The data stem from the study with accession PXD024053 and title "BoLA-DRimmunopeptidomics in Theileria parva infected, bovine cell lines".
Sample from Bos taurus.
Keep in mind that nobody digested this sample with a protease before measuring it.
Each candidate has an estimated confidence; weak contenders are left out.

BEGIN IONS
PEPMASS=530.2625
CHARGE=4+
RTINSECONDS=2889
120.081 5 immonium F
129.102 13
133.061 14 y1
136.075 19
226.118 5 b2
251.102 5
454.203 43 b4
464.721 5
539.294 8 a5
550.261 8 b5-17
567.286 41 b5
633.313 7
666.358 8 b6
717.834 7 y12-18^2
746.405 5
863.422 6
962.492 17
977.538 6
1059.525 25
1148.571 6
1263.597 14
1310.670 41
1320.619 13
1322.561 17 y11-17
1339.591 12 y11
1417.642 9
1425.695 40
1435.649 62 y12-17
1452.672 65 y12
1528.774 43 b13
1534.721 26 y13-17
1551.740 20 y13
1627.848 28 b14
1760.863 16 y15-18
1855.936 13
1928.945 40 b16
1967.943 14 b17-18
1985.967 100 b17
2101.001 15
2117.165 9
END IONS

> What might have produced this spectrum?
PQNNLVIFHRGDHVWDGN
Conf.: firm, 99%

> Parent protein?
Peptidyl-glycine alpha-amidating monooxygenase (PAM, P10731), residues 521 to 538.

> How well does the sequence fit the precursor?
The calculated m/z comes out at 530.2621, for an error of +0.8 ppm.

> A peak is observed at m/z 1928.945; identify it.
m/z 1928.945 corresponds to b16, i.e. the first 16 residues (PQNNLVIFHRGDHVWD), charge 1+.

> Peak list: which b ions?
b2, b4, b5, b6, b13, b14, b16 and b17.